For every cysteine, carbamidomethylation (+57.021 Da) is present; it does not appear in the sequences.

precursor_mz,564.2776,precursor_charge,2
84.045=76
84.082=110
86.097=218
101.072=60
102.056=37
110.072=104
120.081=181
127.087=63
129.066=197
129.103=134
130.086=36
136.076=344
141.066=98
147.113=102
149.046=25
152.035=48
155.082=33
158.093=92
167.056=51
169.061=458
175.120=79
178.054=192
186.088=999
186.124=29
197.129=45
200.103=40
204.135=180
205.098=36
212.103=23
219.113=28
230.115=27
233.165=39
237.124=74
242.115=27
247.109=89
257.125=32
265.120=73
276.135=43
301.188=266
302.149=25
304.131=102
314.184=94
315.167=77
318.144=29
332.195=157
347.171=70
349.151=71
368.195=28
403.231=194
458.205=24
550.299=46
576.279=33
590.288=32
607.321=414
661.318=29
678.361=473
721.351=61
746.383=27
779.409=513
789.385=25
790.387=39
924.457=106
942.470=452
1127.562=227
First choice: GQYTAGFAQGK
ID confidence: 99%
Lower-ranked matches: n/a
Modifications: none; Chemical formula: C50H74N14O16; Calculated mass: 1126.5407 Da; Intensity explained: 75%; Backbone bonds with an ion: 9 of 10; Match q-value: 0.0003; From protein: Glucose-6-phosphate 1-dehydrogenase (zwf, A0A144H1I3); Location: 286-296; Species: Enterobacter cloacae; Neutral mass: 1126.541 Da
Ion assignments:
m/z 147.11: y1 +K
m/z 204.14: y2 +G
m/z 332.20: y3 +Q
m/z 403.23: y4 +A
m/z 550.30: y5 +F
m/z 607.32: y6 +G
m/z 678.36: y7 +A
m/z 779.41: y8 +T
m/z 942.47: y9 +Y
m/z 186.09: b2 +GQ
m/z 349.15: b3 +Y
m/z 129.10: y1-H2O
m/z 130.09: y1-NH3
m/z 186.12: y2-H2O
m/z 314.18: y3-H2O
m/z 315.17: y3-NH3
m/z 924.46: y9-H2O
m/z 169.06: b2-NH3
m/z 158.09: a2
m/z 129.07: internal AG
m/z 200.10: internal AQ
m/z 205.10: internal GF
m/z 212.10: internal TAG-H2O
m/z 219.11: internal FA
m/z 230.12: internal TAG
m/z 237.12: internal YT-CO
m/z 247.11: internal YT-H2O
m/z 257.13: internal AQG
m/z 265.12: internal YT
m/z 276.14: internal AGF
m/z 347.17: internal FAQ
m/z 84.05: Q-NH3 immonium
m/z 84.08: K-NH3 immonium
m/z 101.07: Q immonium
m/z 120.08: F immonium
m/z 136.08: Y immonium

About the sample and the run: The sample analysed here came from Enterobacter cloacae. Sample details: strain: ATCC 23355; material: cell lysate; extract: streptavidin enrichment of click-labelled proteins. The peptides come from proteins digested with trypsin. The instrument in this experiment was Q Exactive Plus. Peaks come from MaxQuant's processed lists, in which most multiply charged fragments are given as 1+.